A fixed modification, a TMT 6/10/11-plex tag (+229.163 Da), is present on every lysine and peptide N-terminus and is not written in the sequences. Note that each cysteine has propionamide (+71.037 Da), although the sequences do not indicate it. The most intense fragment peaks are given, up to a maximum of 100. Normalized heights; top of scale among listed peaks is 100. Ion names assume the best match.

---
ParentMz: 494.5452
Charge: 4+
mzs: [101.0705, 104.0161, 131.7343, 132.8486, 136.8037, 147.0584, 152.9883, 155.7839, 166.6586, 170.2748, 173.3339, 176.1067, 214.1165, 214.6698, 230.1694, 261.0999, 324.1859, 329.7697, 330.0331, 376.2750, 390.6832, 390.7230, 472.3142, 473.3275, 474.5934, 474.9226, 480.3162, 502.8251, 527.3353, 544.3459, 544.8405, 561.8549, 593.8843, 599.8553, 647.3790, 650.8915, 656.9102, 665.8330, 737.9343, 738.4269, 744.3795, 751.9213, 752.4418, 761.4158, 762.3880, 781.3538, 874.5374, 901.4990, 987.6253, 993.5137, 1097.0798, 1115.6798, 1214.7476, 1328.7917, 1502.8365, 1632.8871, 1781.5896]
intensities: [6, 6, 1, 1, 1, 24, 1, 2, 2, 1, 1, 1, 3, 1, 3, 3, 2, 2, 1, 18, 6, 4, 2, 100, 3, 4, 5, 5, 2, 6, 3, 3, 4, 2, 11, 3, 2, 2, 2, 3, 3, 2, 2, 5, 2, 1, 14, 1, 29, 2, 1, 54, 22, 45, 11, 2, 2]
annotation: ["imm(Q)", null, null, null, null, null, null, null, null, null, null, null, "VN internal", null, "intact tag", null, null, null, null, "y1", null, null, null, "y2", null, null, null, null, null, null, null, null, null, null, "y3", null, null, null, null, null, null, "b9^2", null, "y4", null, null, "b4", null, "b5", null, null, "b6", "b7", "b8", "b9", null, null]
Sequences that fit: {"GKTEIQVNCPK": "99%"}
Modified residues: only the fixed ones
Monoisotopic mass: 1974.1541 Da
Share of listed intensity explained: 72%
Bond coverage: 7 of 10
Organism: Mus musculus
Observed mass: 1974.152 Da

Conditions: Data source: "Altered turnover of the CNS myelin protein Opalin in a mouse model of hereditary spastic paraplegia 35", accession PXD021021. The origin of the sample is Mus musculus. Conditions of this sample: material: brain myelin; mixed conditions: wild type and FA2H knockout at 6, 13 and 17 months. The peptides come from proteins digested with trypsin. The experiment used LTQ Orbitrap Velos as its mass spectrometer. Peaks come from MaxQuant's processed lists, in which most multiply charged fragments are given as 1+.